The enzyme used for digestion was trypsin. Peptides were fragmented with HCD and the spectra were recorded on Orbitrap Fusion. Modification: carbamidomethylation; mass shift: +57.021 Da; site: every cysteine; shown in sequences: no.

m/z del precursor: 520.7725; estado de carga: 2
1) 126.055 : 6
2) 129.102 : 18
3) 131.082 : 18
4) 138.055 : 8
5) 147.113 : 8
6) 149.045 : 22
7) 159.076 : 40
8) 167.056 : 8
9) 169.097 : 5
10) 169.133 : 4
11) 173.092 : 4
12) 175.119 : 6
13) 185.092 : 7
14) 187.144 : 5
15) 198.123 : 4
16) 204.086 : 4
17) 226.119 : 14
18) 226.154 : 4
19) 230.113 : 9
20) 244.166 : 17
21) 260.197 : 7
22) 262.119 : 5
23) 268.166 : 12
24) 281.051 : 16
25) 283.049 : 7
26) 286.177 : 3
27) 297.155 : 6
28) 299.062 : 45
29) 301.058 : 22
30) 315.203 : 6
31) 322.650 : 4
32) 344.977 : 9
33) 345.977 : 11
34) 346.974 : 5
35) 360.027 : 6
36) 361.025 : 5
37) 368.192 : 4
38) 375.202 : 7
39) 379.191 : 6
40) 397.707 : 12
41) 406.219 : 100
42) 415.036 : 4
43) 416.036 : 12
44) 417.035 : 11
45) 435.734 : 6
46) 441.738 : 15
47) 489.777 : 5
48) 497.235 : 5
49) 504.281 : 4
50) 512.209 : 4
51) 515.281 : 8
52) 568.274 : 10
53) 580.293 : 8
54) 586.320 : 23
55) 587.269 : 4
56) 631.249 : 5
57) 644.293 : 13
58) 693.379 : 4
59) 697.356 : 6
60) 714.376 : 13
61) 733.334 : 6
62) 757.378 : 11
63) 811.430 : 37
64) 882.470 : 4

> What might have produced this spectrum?
SAAPQAAEAPK (99%)

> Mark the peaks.
y1+ at 147.113 | y2+ at 244.166 | y3+ at 315.203 | y5+ at 515.281 | y6+ at 586.320 | y7+ at 714.376 | y8+ at 811.430 | y8++ at 406.219 | y9+ at 882.470 | y9++ at 441.738 | b2+ at 159.076 | b3+ at 230.113 | y1-H2O+ at 129.102 | y2-H2O+ at 226.154 | y7-NH3+ at 697.356 | y8-NH3++ at 397.707 | a2+ at 131.082 | AP internal at 169.097 | PQ-CO internal at 198.123 | PQ internal at 226.119 | APQ internal at 297.155 | AAPQ internal at 368.192 | PQAAE internal at 497.235 | PQAAEA internal at 568.274

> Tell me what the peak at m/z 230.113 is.
m/z 230.113, ion b3+, the first 3 residues (SAA), charge 1+.

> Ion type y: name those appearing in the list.
y1, y2, y3, y5, y6, y7, y8 and y9.